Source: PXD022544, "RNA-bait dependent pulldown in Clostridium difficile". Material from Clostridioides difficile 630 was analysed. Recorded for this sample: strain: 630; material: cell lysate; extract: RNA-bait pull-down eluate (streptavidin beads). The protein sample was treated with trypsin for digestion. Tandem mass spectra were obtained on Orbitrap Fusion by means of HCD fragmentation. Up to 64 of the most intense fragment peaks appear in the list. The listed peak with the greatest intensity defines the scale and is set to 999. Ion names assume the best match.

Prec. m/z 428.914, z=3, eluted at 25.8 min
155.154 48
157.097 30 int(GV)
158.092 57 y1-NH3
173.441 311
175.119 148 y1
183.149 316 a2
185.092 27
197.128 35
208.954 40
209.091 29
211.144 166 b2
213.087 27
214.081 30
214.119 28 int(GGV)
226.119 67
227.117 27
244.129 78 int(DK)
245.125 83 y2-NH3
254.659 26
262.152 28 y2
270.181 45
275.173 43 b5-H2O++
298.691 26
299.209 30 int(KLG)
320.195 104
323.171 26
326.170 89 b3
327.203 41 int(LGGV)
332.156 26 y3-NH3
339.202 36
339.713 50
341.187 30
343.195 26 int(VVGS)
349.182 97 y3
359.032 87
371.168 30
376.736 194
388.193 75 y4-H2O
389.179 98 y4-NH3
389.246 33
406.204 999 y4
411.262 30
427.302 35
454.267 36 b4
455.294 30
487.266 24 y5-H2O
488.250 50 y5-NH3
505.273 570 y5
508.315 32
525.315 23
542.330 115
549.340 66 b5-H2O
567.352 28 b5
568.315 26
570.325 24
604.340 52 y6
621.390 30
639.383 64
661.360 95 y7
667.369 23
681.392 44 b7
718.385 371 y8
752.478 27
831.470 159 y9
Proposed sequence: (+26)-LADKLGGVVGSSR, probability 0.90
Theoretical neutral mass: 1283.7197 Da; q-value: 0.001; Protein match: Alpha-subunit of electron transfer flavoprotein (etfA1, Q188I8); Organism: Clostridioides difficile; Observed mass: 1283.720 Da; Order taken from the database: L1-A2